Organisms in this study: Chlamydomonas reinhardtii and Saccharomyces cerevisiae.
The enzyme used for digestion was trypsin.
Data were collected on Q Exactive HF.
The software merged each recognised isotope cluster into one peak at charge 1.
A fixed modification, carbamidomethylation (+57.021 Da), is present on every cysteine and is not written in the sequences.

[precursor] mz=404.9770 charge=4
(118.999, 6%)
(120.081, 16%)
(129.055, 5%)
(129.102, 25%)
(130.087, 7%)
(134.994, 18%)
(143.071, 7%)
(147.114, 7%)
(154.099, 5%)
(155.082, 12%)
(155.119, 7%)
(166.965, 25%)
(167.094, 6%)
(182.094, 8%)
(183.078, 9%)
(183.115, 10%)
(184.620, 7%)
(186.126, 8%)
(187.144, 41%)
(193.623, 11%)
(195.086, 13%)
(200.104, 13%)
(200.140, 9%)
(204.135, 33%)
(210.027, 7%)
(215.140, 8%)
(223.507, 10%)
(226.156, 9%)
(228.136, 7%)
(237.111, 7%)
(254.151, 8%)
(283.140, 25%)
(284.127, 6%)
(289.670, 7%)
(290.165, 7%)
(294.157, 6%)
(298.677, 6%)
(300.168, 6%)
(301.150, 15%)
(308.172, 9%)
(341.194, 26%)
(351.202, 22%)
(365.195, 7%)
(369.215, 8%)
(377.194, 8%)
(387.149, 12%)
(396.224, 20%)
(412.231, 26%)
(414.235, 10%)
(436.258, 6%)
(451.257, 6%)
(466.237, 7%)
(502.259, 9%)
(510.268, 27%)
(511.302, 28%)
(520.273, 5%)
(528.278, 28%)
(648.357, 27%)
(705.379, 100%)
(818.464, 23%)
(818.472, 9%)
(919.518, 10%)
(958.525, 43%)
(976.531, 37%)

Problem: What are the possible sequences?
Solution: QATINIGTIGHVAHGK
Match confidence: 0.99

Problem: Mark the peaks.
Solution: y1 = 147.114, y2 = 204.135, y3 = 341.194, y4 = 412.231, y5 = 511.302, y6 = 648.357, y7 = 705.379, y8 = 818.464, y9 = 919.518, y10 = 976.531, b2 = 200.104, b3 = 301.150, b4 = 414.235, b5 = 528.278, y1-H2O = 129.102, y1-NH3 = 130.087, y2-H2O = 186.126, y9-H2O^2 = 451.257, y10-H2O = 958.525, b2-H2O = 182.094, b2-NH3 = 183.078, b3-H2O = 283.140, b3-NH3 = 284.127, b4-H2O = 396.224, b5-H2O = 510.268, int GH-CO = 167.094, int TI-CO = 187.144, int GH = 195.086, int IN-CO = 200.140, int TI = 215.140, int IN = 228.136, int GHV = 294.157, int IGH = 308.172, int GHVA = 365.195